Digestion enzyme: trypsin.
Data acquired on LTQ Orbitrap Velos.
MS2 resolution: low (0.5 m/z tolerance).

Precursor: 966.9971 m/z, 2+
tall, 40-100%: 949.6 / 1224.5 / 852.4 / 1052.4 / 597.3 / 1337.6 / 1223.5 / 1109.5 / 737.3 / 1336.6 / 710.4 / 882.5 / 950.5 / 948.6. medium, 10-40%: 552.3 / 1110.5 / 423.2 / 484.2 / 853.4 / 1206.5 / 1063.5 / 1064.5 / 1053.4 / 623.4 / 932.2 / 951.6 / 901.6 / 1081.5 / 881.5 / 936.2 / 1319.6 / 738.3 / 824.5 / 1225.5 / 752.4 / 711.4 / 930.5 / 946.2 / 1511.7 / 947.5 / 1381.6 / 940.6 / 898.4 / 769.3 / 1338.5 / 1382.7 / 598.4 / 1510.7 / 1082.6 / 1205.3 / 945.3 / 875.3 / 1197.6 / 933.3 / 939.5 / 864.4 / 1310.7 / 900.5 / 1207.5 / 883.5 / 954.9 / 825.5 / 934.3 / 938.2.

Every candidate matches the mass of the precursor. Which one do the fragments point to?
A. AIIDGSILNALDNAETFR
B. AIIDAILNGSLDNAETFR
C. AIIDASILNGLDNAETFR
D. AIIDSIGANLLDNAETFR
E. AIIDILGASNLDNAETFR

Option B: AIIDAILNGSLDNAETFR. The counts of b and y ions that match are 10 for A, 19 for B, 11 for C, 10 for D and 10 for E.

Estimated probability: 99%
Matched peaks:
ion	m/z
y3	423.2
b5	484.2
y4	552.3
b6	597.3
b6 isotope	598.4
y5	623.4
b7	710.4
b7 isotope	711.4
y6	737.3
y6 isotope	738.3
b8	824.5
b8 isotope	825.5
y7	852.4
y7 isotope	853.4
b9-17	864.4
b9	881.5
y8-18	947.5
y9	1052.4
y9 isotope	1053.4
b11-18	1063.5
b11	1081.5
b11 isotope	1082.6
y10	1109.5
y10 isotope	1110.5
y11-17	1206.5
y11-17 isotope	1207.5
y11	1223.5
b13	1310.7
y12-17	1319.6
y12	1336.6
b14	1381.6
b14 isotope	1382.7
b15	1510.7